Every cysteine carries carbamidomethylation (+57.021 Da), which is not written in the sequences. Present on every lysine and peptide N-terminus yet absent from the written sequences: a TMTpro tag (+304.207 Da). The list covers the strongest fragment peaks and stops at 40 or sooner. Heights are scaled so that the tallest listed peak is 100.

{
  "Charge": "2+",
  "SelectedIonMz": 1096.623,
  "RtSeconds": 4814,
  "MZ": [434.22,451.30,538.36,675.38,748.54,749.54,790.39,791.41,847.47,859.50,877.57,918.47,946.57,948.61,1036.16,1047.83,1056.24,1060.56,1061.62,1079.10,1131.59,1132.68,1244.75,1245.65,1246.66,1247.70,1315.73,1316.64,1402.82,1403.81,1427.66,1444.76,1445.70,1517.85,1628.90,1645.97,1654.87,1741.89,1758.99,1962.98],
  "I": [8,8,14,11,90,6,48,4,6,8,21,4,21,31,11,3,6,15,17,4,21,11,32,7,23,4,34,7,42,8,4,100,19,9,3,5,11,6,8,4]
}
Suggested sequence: ELQDGVNALAEPLSK - almost certain
Calculated monoisotopic mass: 2191.2345 Da
Matched intensity: 96%
Bonds covered: 13 of 14
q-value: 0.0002
Protein match: Ferrous iron transport periplasmic protein EfeO, contains peptidase-M75 domain and (Frequently) cupredoxin-like domain (KY5_2273, A0A291Q6D4)
Taxon: Streptomyces formicae
Order not fixed by the main ion series: P12-L13
Peak identities:
451.30: y1 +K
538.36: y2 +S
748.54: y4 +PL
877.57: y5 +E
948.61: y6 +A
1061.62: y7 +L
1132.68: y8 +A
1246.66: y9 +N
1402.82: y11 +GV
1517.85: y12 +D
1645.97: y13 +Q
1758.99: y14 +L
434.22: b1 +E
675.38: b3 +LQ
790.39: b4 +D
847.47: b5 +G
946.57: b6 +V
1060.56: b7 +N
1131.59: b8 +A
1244.75: b9 +L
1315.73: b10 +A
1444.76: b11 +E
1654.87: b13 +PL
1741.89: b14 +S
859.50: y5-H2O
1628.90: y13-NH3
1427.66: b11-NH3
918.47: a6
749.54: y4 13C
791.41: b4 13C
1245.65: b9 13C
1247.70: y9 13C
1316.64: b10 13C
1403.81: y11 13C
1445.70: b11 13C

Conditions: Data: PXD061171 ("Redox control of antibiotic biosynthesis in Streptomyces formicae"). The sample analysed here came from Streptomyces formicae. Sample conditions: material: whole-cell biomass; medium: SFM agar; time: 5 days growth. The protease here was trypsin. Fragmentation: CID; instrument: Orbitrap Eclipse. MS2 resolution: low (0.5 m/z tolerance).